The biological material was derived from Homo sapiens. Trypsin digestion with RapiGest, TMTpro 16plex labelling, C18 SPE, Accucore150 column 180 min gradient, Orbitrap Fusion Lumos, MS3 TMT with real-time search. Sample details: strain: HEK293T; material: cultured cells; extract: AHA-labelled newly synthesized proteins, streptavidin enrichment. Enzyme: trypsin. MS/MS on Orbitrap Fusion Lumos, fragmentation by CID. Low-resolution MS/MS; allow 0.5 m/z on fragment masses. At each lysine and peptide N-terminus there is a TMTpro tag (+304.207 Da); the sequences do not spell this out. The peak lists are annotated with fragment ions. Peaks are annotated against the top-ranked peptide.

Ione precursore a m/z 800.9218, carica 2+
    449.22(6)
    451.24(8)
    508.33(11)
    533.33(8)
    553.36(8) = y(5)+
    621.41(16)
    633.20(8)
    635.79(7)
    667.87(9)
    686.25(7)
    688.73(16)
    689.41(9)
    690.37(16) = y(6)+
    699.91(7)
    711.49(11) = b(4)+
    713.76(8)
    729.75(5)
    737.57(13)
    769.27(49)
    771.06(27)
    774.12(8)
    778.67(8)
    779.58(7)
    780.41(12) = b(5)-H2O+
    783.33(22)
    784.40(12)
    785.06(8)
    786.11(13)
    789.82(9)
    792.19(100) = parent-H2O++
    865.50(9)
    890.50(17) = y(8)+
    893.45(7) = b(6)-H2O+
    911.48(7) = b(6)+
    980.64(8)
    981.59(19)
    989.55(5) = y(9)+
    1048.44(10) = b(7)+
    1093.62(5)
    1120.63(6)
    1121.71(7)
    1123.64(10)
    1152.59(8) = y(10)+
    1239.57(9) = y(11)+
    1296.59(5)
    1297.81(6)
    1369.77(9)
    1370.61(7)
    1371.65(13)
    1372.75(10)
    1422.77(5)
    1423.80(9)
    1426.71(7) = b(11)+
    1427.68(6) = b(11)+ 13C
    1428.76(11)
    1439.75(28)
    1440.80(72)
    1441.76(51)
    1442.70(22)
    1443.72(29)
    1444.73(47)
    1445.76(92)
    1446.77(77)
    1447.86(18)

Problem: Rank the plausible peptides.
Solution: GSYVSIHSSGFR
Chance of being right: 0.99

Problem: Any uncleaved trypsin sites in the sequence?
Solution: No, none.

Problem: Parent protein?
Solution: ATP-dependent RNA helicase DDX39A (DDX39A, O00148), residues 36 to 47; it is shared, with other genes numbering 1.

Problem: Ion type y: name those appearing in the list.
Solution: y5, y6, y8, y9, y10 and y11.